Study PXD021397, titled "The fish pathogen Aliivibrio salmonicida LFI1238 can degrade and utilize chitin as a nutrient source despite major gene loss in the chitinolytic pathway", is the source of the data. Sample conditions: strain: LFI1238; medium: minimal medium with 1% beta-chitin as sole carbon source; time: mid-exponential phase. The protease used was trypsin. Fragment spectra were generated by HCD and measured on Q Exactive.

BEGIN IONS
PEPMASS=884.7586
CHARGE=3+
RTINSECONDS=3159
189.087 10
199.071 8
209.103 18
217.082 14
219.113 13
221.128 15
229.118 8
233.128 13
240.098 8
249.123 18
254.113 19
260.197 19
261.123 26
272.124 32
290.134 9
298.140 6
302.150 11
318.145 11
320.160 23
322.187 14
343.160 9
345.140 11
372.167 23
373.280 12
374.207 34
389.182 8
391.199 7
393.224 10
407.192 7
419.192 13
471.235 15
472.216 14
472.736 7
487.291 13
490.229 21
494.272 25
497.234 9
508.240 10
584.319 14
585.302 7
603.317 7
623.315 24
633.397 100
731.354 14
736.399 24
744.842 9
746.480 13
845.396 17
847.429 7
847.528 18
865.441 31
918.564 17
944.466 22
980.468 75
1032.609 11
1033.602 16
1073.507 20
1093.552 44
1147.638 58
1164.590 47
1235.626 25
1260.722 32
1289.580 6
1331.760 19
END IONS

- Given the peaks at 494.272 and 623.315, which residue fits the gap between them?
  The spacing of 129.043 matches glutamate (E), whose residue mass is 129.043.

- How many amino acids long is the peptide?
  Residues: 23.

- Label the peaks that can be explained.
  322.187 -> y2 | 393.224 -> y3 | 494.272 -> y4 | 623.315 -> y5 | 736.399 -> y6 | 865.441 -> y7 | 980.468 -> y8 | 1093.552 -> y9 | 1164.590 -> y10 | 1235.626 -> y11 | 209.103 -> b2 | 372.167 -> b3 | 471.235 -> b4 | 584.319 -> b5 | 731.354 -> b6 | 845.396 -> b7 | 944.466 -> b8 | 472.736 -> b8^2 | 1073.507 -> b9 | 1289.580 -> b11 | 744.842 -> b13^2 | 847.429 -> y7-H2O | 189.087 -> int. ES-CO | 199.071 -> int. ES-H2O | 217.082 -> int. ES | 219.113 -> int. AF | 229.118 -> int. VE | 302.150 -> int. TAF-H2O | 320.160 -> int. TAF | 343.160 -> int. NVE | 345.140 -> int. SEQ

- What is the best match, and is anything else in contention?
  {"AHYVLM(+15.99)NVESEQAAIDELETAFR": 0.99}

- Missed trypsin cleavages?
  Missed sites: 0.